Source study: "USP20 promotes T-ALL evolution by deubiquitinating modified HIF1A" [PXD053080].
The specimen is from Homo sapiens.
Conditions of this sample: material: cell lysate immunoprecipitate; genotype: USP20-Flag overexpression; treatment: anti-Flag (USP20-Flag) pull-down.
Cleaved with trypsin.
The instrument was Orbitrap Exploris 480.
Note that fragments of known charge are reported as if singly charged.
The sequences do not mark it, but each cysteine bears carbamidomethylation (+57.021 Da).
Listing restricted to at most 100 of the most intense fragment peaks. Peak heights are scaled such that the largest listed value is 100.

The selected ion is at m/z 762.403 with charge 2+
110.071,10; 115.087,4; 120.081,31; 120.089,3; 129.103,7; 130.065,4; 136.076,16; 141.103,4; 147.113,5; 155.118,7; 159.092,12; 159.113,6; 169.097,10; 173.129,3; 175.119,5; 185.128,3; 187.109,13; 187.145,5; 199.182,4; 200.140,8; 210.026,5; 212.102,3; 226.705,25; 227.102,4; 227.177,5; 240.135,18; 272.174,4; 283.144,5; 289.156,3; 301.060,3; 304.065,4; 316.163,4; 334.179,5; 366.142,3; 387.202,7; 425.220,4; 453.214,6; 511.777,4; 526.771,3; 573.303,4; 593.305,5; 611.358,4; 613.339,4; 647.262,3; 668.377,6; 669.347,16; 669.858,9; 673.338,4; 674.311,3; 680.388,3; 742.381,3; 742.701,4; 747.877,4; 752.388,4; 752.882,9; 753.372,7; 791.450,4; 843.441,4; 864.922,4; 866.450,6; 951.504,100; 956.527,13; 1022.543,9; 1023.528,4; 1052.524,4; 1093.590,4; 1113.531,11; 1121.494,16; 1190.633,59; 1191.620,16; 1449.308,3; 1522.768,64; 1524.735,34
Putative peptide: SVFPAAPWGPELPR
Probability correct: 99%
Elemental formula: C73H106N18O18 | Calculated monoisotopic mass: 1522.7932 Da | Cleavages seen: 9 of 13 | From protein: Mitochondrial Rho GTPase 2 (RHOT2, Q8IXI1) | Residues: 334-347 | Taxon: Homo sapiens | Precursor neutral mass: 1522.791 Da | Peptide ends: one end was not made by the enzyme
Ions assigned:
mz,ion
175.119,y1
272.174,y2
611.358,y5
668.377,y6
951.504,y8
1022.543,y9
511.777,y9++
1093.590,y10
1190.633,y11
669.347,y12++
187.109,b2
334.179,b3
573.303,b6
169.097,b2-H2O
316.163,b3-H2O
159.113,a2
227.102,internal PE
240.135,internal PAA
387.202,internal FPAA
120.081,imm F
159.092,imm W